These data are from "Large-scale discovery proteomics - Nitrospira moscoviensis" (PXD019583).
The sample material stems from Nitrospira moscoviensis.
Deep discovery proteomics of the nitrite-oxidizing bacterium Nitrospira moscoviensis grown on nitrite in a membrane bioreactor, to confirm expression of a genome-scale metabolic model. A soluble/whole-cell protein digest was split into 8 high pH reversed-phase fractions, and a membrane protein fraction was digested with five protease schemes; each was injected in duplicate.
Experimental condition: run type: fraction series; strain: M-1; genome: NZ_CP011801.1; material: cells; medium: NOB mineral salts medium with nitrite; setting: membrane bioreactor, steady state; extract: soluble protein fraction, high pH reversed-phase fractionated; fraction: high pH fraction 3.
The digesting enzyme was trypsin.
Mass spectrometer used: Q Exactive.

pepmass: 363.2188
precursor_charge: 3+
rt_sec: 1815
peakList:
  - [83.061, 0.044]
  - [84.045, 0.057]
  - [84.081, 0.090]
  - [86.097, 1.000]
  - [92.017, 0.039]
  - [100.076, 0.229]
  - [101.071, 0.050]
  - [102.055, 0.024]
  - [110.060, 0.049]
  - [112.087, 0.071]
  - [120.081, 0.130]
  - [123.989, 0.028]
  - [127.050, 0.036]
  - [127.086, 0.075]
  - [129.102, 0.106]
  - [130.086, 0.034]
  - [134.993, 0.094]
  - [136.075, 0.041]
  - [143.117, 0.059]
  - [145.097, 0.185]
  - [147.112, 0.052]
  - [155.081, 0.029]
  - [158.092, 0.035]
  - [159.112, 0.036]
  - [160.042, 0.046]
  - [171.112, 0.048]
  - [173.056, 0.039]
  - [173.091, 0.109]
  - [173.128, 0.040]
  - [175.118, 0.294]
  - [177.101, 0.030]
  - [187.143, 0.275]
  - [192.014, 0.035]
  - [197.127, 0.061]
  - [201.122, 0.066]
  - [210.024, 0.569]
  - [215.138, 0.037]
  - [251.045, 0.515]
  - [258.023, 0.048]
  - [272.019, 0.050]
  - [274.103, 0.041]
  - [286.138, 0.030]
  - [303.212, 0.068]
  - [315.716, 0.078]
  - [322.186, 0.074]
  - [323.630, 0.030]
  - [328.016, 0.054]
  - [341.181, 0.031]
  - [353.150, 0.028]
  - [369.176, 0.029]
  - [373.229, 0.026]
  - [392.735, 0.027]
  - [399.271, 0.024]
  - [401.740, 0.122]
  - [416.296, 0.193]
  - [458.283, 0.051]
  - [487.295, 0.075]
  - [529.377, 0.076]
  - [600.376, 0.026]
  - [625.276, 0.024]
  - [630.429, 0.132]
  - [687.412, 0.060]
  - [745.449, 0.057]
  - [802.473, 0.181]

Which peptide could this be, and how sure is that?
ATLGDTIIKR, high, 99%

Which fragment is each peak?
imm L/I at 86.10 | y1 at 175.12 | internal TL-CO at 187.14 | y3 at 416.30 | a2 at 145.10 | y7 at 802.47 | y5 at 630.43 | y7(2+) at 401.74 | b2 at 173.09 | imm K-NH3 at 84.08 | y5(2+) at 315.72 | y4 at 529.38 | imm R-NH3 at 112.09 | y2 at 303.21 | internal TL-H2O at 197.13 | internal LG-CO at 143.12 | y6 at 745.45 | y8(2+) at 458.28 | internal LG at 171.11 | internal GDT at 274.10 | internal GD at 173.06 | internal TL at 215.14 | y1-NH3 at 158.09 | internal LGD at 286.14 | b2-H2O at 155.08 | y7-H2O(2+) at 392.74 | y6(2+) at 373.23 | y3-NH3 at 399.27

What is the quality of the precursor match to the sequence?
The computed m/z is 363.2205; the error is therefore -4.7 ppm.

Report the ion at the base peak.
That's imm L/I at m/z 86.097, in other words the immonium ion of leucine or isoleucine.

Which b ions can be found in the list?
b2.

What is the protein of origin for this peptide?
UDP-3-O-acylglucosamine N-acyltransferase (lpxD, A0A0K2GBE5), residues 223 to 232.